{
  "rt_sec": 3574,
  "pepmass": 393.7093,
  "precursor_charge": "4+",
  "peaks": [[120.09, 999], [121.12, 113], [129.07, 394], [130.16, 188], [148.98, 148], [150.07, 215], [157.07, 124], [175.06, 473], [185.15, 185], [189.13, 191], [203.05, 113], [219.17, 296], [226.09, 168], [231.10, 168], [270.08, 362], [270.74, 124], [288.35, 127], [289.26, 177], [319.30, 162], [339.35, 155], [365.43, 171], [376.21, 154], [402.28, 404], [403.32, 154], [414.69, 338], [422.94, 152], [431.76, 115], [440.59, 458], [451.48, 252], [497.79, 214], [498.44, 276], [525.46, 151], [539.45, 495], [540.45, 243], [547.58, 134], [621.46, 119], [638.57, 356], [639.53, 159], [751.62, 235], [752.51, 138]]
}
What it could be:
* DSEFVDKLVHINR (near certain, 99%)
PTMs: none | Molecular formula: C69H110N20O22 | Protein match: Small ribosomal subunit protein uS5 (rpsE, A9W4S3) | Location: 17-29 | Protein's organism: Methylorubrum extorquens | Stretches of unproven order: D1-S2, N12-R13
Interpreted peaks:
y2 289.26
y3 402.28
y4 539.45
y5 638.57
y6 751.62
y6^2+ 376.21
y7^2+ 440.59
y8^2+ 497.79
y9^2+ 547.58
y9^3+ 365.43
y10^3+ 414.69
b2 203.05
b2-H2O 185.15
y1 or a2 175.06
imm F 120.09
y3 isotope 403.32
y5 isotope 639.53
y6 isotope 752.51

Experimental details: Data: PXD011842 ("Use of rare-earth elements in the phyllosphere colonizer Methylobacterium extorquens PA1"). The material is from Methylorubrum extorquens PA1. Experimental condition: strain: PA1; material: bacterial cells. Peptides were generated by digestion with trypsin. Fragmentation by HCD; spectra measured on Orbitrap Fusion. MS2 resolution: low (0.5 m/z tolerance).